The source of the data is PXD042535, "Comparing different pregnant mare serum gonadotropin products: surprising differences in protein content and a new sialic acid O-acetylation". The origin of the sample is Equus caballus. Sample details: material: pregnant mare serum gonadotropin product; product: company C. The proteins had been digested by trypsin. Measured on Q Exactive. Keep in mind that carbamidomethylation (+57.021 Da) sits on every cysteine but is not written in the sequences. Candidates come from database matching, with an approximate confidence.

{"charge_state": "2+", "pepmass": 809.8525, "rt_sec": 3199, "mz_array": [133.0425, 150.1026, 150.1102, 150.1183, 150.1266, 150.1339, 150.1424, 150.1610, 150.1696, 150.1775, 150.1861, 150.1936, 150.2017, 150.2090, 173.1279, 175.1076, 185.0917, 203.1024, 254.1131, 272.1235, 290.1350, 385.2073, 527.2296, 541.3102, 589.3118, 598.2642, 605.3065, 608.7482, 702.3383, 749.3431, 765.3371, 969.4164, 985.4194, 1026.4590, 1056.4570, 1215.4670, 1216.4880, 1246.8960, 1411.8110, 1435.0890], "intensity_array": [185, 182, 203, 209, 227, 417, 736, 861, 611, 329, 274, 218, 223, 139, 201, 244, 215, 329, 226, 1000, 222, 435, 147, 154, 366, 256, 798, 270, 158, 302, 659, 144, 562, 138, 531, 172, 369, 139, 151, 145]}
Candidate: TTSICAGYCPSM[Oxidation]VR 80%; TTSICAGYCP[Oxidation]SMVR 20%
These differ only in where the modification sits.
Protein: Lutropin/choriogonadotropin subunit beta (LHB, P08751); Residues: 50-63; Observed mass: 1617.690 Da
Peak identities, taking the likeliest candidate:
- y5, 605.3065
- y6, 765.3371
- y8, 985.4194
- y9, 1056.4570
- y10, 1216.4880
- y10++, 608.7482
- b2, 203.1024
- b3, 290.1350
- y5-CH4SO, 541.3102
- b2-H2O, 185.0917
- b3-H2O, 272.1235
- b4-H2O, 385.2073
- a2, 175.1076
- immonium C(cam), 133.0425